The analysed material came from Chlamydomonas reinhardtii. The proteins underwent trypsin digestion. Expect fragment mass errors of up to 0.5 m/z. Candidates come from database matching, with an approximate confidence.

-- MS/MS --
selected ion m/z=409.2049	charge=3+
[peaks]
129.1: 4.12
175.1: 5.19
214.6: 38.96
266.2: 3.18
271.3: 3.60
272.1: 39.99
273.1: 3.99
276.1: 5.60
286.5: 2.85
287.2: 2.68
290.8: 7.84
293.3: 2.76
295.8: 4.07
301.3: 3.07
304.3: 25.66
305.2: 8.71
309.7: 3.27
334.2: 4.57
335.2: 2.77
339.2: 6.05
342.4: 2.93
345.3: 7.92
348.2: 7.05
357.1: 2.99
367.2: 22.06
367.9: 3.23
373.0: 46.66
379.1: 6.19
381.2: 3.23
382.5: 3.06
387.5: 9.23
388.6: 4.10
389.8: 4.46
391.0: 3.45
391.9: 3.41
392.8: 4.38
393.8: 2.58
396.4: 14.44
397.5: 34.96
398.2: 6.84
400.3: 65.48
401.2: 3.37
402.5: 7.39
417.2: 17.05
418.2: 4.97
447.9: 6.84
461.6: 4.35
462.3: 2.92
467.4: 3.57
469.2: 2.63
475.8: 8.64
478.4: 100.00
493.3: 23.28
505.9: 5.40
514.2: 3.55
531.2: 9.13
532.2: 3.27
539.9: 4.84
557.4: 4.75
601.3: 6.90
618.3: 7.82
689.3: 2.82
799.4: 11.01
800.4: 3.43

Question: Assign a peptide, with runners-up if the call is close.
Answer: FKATC[Carbamidomethyl]SNLER [confident, 99%]

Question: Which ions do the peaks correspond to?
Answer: y1 175.1; b2 276.1; y2 or b5++ 304.3; y5++ 309.7; y6++ 389.8; b7-H2O++ 396.4; y3 417.2; y3 13C 418.2; y8++ 475.8; y4-NH3 514.2; y4 531.2; y4 13C 532.2; y5 618.3

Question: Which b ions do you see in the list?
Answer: b2.

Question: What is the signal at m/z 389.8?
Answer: The peak at m/z 389.8 comes from y6++, that is, the last 6 residues (CSNLER), charge 2+.

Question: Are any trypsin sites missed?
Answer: 1, namely after K2.